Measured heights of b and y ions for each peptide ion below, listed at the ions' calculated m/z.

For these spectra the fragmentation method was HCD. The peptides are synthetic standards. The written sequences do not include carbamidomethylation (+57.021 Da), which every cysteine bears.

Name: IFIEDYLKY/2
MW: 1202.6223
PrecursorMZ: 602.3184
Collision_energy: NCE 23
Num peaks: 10
182.081 557 y1
261.160 593 b2
310.176 271 y2
472.242 239 y7 2+
511.781 131 b8 2+
781.377 156 b6
830.393 262 y6
894.461 131 b7
943.477 999 y7
1090.546 403 y8

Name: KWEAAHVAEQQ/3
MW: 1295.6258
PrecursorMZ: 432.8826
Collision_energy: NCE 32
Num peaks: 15
147.076 563 y1
258.134 30 b4 2+
275.135 59 y2
315.182 31 b2
362.182 999 b6 2+
411.716 450 b7 2+
444.224 79 b3
447.235 686 b8 2+
511.756 192 b9 2+
575.786 59 b10 2+
586.298 271 b5
723.357 473 b6
822.426 125 b7
893.463 33 b8
1022.505 49 b9

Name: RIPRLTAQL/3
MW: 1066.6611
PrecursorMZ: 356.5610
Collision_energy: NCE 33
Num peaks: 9
132.102 897 y1
262.177 522 b4 2+
270.192 209 b2
318.719 55 b5 2+
369.243 999 b6 2+
404.761 941 b7 2+
468.791 382 b8 2+
737.478 138 b6
808.515 106 b7

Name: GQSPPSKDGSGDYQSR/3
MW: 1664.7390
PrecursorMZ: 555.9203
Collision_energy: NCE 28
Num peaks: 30
175.119 9 y1
186.087 290 b2
262.151 20 y2
273.119 124 b3
277.140 9 y4 2+
334.654 3 y5 2+
363.164 5 y6 2+
370.172 3 b4
390.210 31 y3
406.680 5 y7 2+
492.704 2 y9 2+
553.273 75 y4
556.752 21 y10 2+
557.244 10 b12 2+
600.268 42 y11 2+
648.794 441 y12 2+
668.300 23 y5
697.321 999 y13 2+
725.321 54 y6
740.837 701 y14 2+
746.321 2 b15 2+
797.379 6 b8
812.353 13 y7
854.400 3 b9
869.375 53 y8
984.402 56 y9
1112.497 8 y10
1113.481 6 b12
1199.529 15 y11
1296.582 40 y12

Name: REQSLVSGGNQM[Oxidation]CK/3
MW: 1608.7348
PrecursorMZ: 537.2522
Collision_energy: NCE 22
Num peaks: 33
147.113 35 y1
251.124 14 b4 2+
291.622 7 y4 2+
307.143 58 y2
307.666 185 b5 2+
348.644 44 y5 2+
357.201 223 b6 2+
377.155 81 y6 2+
400.717 200 b7 2+
405.665 220 y7 2+
414.210 14 b3
429.227 14 b8 2+
449.181 686 y8 2+
454.179 85 y3
457.738 46 b9 2+
498.716 191 y9 2+
501.242 193 b4
514.760 14 b10 2+
578.789 40 b11 2+
582.237 65 y4
614.326 999 b5
652.307 42 b12 2+
696.280 94 y5
713.394 646 b6
732.322 15 b13 2+
753.302 190 y6
800.426 146 b7
810.323 371 y7
857.448 51 b8
897.355 830 y8
914.469 32 b9
996.424 103 y9
1028.512 6 b10

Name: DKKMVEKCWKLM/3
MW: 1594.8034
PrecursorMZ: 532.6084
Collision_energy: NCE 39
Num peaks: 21
150.058 999 y1
244.129 212 b2
263.142 345 y2
369.177 37 y5 2+
372.224 142 b3
391.237 253 y3
430.239 44 b7 2+
433.225 83 y6 2+
503.265 189 b4
510.254 32 b8 2+
547.280 64 y8 2+
577.317 110 y4
602.333 231 b5
612.801 62 y9 2+
667.341 168 b10 2+
676.848 129 y10 2+
731.376 106 b6
737.347 121 y5
859.471 38 b7
865.442 76 y6
1093.553 44 y8

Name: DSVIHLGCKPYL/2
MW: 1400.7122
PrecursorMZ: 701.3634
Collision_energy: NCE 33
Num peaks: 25
132.102 92 y1
203.066 293 b2
295.165 385 y2
302.135 659 b3
333.184 19 b6 2+
392.218 999 y3
415.219 220 b4
494.258 778 y8 2+
505.758 14 b9 2+
520.313 220 y4
550.800 175 y9 2+
552.278 934 b5
554.284 176 b10 2+
600.334 45 y10 2+
635.816 133 b11 2+
643.850 66 y11 2+
665.362 430 b6
680.344 60 y5
722.383 160 b7
737.365 485 y6
850.449 362 y7
882.414 169 b8
987.508 468 y8
1010.509 283 b9
1100.592 76 y9

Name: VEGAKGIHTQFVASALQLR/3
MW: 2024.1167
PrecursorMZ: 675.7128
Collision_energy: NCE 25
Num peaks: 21
175.119 221 y1
229.118 335 b2
286.140 75 b3
357.177 73 b4
416.262 64 y3
447.246 173 b9 2+
511.275 553 b10 2+
529.346 127 y4
584.809 770 b11 2+
634.343 586 b12 2+
669.862 282 b13 2+
687.415 444 y6
758.452 999 y7
770.933 161 y14 2+
792.436 254 b8
834.981 137 y15 2+
857.520 359 y8
893.484 112 b9
899.010 526 y17 2+
963.531 106 y18 2+
1004.589 389 y9

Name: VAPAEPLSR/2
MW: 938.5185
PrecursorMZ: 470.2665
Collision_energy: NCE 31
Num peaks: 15
171.113 104 b2
175.119 25 y1
236.648 19 y4 2+
262.151 23 y2
268.166 8 b3
339.203 3 b4
375.235 16 y3
385.214 999 y7 2+
420.732 37 y8 2+
468.245 2 b5
472.288 646 y4
601.330 355 y5
672.367 418 y6
769.420 395 y7
840.457 20 y8

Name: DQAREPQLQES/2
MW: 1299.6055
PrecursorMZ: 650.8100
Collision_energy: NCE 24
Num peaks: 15
106.050 232 y1
235.092 134 y2
244.093 320 b2
363.151 109 y3
413.196 141 b7 2+
469.738 160 b8 2+
476.235 193 y4
533.767 385 b9 2+
598.289 999 b10 2+
600.274 234 b5
701.346 196 y6
825.385 425 b7
938.469 557 b8
1057.527 107 y9
1066.528 498 b9

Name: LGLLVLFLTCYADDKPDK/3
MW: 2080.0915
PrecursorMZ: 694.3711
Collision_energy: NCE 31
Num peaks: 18
147.113 592 y1
171.113 368 b2
284.197 999 b3
359.193 591 y3
487.287 362 y4
606.764 347 y10 2+
663.306 363 y11 2+
717.341 219 y6
736.840 687 y12 2+
793.382 852 y13 2+
842.916 763 y14 2+
899.458 445 y15 2+
910.487 303 b16 2+
951.442 323 y8
984.511 440 y17 2+
1111.472 372 y9
1212.520 636 y10
1325.604 259 y11

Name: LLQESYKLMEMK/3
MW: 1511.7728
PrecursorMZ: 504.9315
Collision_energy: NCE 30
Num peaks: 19
147.113 268 y1
227.175 280 b2
278.153 586 y2
355.234 19 b3
390.211 73 y6 2+
407.196 106 y3
471.743 31 y7 2+
484.277 13 b4
515.259 162 y8 2+
538.236 207 y4
579.780 252 y9 2+
643.810 869 y10 2+
651.320 297 y5
683.841 12 b11 2+
700.352 999 y11 2+
779.415 184 y6
942.479 94 y7
1029.511 274 y8
1158.553 243 y9